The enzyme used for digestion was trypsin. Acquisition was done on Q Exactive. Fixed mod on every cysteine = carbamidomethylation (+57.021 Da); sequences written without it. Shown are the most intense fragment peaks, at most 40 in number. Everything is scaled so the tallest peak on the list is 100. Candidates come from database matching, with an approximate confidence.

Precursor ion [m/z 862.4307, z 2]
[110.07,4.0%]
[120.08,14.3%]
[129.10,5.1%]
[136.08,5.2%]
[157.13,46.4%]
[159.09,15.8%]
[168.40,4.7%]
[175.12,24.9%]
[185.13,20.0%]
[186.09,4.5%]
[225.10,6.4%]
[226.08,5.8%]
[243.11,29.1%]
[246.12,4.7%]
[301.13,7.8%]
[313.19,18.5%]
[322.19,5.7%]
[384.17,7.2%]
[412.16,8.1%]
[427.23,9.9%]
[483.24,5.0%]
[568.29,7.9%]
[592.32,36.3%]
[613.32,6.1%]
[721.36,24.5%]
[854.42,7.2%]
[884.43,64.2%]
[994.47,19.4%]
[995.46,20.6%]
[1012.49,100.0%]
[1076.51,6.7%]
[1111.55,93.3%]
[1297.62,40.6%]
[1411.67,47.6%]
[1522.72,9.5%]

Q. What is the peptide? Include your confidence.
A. AIQNWVQYEGNVFR (almost certain)

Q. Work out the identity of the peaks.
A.
* 120.08 = F immonium
* 136.08 = Y immonium
* 157.13 = a2+
* 159.09 = W immonium
* 175.12 = y1+
* 185.13 = b2+
* 243.11 = int QN
* 301.13 = int NW
* 313.19 = b3+
* 322.19 = y2+
* 427.23 = b4+
* 592.32 = y5+
* 721.36 = y6+
* 884.43 = y7+
* 994.47 = y8-H2O+
* 995.46 = y8-NH3+
* 1012.49 = y8+
* 1111.55 = y9+
* 1297.62 = y10+
* 1411.67 = y11+
* 1522.72 = y12-NH3+

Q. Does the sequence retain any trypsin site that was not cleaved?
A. Missed cleavages: none.

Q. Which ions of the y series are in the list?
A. y1, y2, y5, y6, y7, y8, y9, y10 and y11.

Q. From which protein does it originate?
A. Methyltransferase (LOC101265541, A0A3Q7GAB7), residues 163 to 176.